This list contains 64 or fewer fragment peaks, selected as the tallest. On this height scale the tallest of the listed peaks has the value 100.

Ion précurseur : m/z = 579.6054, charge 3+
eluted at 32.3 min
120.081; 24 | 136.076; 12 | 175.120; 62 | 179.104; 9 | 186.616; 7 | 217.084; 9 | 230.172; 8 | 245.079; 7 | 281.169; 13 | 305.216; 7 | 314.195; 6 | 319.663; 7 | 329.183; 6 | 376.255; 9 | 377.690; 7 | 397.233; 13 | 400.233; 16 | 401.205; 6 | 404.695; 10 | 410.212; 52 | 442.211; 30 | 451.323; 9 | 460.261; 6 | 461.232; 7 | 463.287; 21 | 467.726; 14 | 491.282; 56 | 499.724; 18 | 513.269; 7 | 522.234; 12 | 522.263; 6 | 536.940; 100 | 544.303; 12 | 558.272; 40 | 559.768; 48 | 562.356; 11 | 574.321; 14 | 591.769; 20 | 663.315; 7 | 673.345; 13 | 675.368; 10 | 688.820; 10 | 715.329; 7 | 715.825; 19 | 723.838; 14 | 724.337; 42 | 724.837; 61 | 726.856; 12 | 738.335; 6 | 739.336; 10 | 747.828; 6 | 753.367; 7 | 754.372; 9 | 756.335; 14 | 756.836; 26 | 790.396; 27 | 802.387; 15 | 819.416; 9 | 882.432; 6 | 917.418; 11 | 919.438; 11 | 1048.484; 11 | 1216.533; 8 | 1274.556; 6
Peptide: (tmtpro)-ADM(ox)TDEEFM(ox)RR
Est. probability: 0.99
Modified residues: a TMTpro tag on the N-terminus, oxidation on M3 and oxidation on M9
Molecular formula: C64[13C]7H114N18[15N]2O26S2
Calculated mass: 1735.7830 Da
Explained intensity: 40%
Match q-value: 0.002
Organism: Mus musculus
Stretches of unproven order: M3-T4, E7-R10
What each peak is: 175.120 is y1; 754.372 is y5; 377.690 is y5++; 442.211 is y6++; 499.724 is y7++; 376.255 is b1; 491.282 is b2; 314.195 is y2-NH3; 461.232 is y3-NH3; 819.416 is y6-CH4SO; 410.212 is y6-CH4SO++; 467.726 is y7-CH4SO++; 574.321 is b3-CH4SO; 675.368 is b4-CH4SO; 790.396 is b5-CH4SO; 919.438 is b6-CH4SO; 1048.484 is b7-CH4SO; 463.287 is a2; 558.272 is p-CH4SO+++; 120.081 is Imm-F; 305.216 is cleaved tag

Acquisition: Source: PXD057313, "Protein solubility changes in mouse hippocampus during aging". The analysed material came from Mus musculus. Sample conditions: run type: fraction series; material: hippocampus; fraction: 15. Digest: trypsin. Fragment spectra were generated by HCD and measured on Orbitrap Exploris 480.